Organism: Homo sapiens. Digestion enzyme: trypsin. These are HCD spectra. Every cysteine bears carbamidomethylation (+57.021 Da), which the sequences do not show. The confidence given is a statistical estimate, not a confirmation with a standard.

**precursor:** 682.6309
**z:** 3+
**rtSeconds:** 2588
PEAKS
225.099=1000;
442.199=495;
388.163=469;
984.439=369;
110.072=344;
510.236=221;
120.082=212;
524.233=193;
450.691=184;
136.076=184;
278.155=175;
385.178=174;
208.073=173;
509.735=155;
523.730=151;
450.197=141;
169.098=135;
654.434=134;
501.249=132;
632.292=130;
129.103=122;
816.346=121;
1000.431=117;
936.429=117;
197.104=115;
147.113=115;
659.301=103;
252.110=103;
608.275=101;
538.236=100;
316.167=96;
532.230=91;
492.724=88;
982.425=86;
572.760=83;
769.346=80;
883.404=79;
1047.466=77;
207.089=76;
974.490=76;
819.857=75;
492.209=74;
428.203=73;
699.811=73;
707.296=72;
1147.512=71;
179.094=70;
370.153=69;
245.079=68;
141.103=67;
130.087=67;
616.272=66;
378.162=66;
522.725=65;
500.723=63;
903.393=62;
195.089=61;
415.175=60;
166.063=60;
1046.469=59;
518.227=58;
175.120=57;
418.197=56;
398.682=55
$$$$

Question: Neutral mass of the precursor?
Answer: The expression (m/z − 1.00728) × 3 evaluates to 2044.871 Da.

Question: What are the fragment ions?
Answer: 225.10 -> b2, 442.20 -> b7^2+, 388.16 -> b3, 110.07 -> H immonium, 120.08 -> F immonium, 524.23 -> b8^2+ M+1, 136.08 -> Y immonium, 278.16 -> y2, 385.18 -> b6^2+, 523.73 -> b8^2+, 169.10 -> int. PA, 501.25 -> b4, 632.29 -> b5, 129.10 -> y1-18, 1000.43 -> y8, 197.10 -> a2, 147.11 -> y1, 252.11 -> int. HN, 538.24 -> y4, 316.17 -> int. PAF, 982.43 -> y8-18, 769.35 -> b6, 883.40 -> b7, 1047.47 -> b8 M+1, 207.09 -> b2-18, 492.21 -> y8-17^2+, 370.15 -> b3-18, 141.10 -> int. PA-28, 130.09 -> y1-17, 500.72 -> y8^2+, 903.39 -> y7, 415.18 -> int. HNY, 1046.47 -> b8

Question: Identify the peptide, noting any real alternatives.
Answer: SHYLMHNYPAFM[Oxidation]MEMK
Confidence: probable, 95%
Not ruled out: SHYLMHNYPAFMM[Oxidation]EMK [unlikely, 5%]